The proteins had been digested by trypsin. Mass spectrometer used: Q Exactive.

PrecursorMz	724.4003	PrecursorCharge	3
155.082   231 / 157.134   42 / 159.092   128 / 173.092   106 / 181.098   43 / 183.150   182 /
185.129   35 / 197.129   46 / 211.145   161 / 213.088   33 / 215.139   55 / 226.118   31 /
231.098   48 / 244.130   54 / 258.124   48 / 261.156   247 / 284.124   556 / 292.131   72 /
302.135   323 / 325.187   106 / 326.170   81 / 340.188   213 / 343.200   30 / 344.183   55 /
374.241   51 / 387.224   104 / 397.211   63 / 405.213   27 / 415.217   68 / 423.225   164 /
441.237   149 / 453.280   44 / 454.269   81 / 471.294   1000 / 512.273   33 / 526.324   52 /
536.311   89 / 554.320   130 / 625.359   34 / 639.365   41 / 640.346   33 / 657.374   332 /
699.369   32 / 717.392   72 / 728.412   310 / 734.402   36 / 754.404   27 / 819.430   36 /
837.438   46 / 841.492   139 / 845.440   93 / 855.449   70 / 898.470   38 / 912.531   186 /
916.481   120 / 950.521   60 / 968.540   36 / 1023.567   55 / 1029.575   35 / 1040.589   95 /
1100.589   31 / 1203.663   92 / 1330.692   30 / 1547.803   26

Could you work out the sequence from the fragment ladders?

With m/z 724.4003 and charge 3+, the precursor has a neutral mass of 2170.179 Da.

We read the y series from the C-terminus, starting from water plus a proton (19.018):
y2 261.156: +242.138 = a gap that fits E + L/I, or K + N (order open)
y3 374.241: +113.085 = L/I
y4 471.294: +97.053 = P
y5 657.374: +186.080 = W
y6 728.412: +71.038 = A
y7 841.492: +113.080 = L/I
y8 912.531: +71.039 = A
y9 1040.589: +128.058 = Q
y10 1203.663: +163.074 = Y
From the final y ion to the whole peptide (MH+): 967.52 = a gap, not read here

Reading from the N-terminal end, the b series starts at a proton (1.007):
b2 173.092: +172.085 = a gap that fits A + T (order open)
b3 302.135: +129.043 = E
b4 415.217: +113.082 = L/I
b5 512.273: +97.056 = P
b6 625.359: +113.086 = L/I
b7 754.404: +129.045 = E
b8 855.449: +101.045 = T
b9 968.540: +113.091 = L/I
b? 1330.692: +362.152 = a gap, not read here

These steps get as far as [172.085]ELPLETLYQALAWPL[242.138], leaving the gaps open. I and L are not distinguished.

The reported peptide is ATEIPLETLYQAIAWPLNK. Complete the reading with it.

- AT: calculated 172.085, observed 172.085
- NK: calculated 242.138, observed 242.138
Calculated mass 2170.167 Da; observed 2170.179 Da.

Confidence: probable, 90%
Peak assignments: y4 at 471.294, b3-H2O at 284.124, y5 at 657.374, b3 at 302.135, y6 at 728.412, y2 at 261.156, b2-H2O at 155.082, internal EIP at 340.188, y8 at 912.531, internal IP-CO at 183.150, internal IP at 211.145, internal TEIP at 441.237, y7 at 841.492, internal PLETL at 554.320, Imm-W at 159.092, b2 at 173.092, internal PLN at 325.187, a4 at 387.224, y9 at 1040.589, y10 at 1203.663, y4-NH3 at 454.269, internal TEI-H2O at 326.170, internal YQ at 292.131, b8 at 855.449, b4 at 415.217, b4-H2O at 397.211, b9-H2O at 950.521, internal TEI at 344.183, internal TL at 215.139, y9-NH3 at 1023.567, y2-NH3 at 244.130, y3 at 374.241, internal AW at 258.124, internal TE at 231.098, b8-H2O at 837.438, internal TL-H2O at 197.129, y4-H2O at 453.280, internal AI-CO at 157.134, b9 at 968.540, internal AI at 185.129, b6 at 625.359, internal TE-H2O at 213.088, b5 at 512.273, y5-NH3 at 640.346, b12 at 1330.692, b7 at 754.404, internal LYQ at 405.213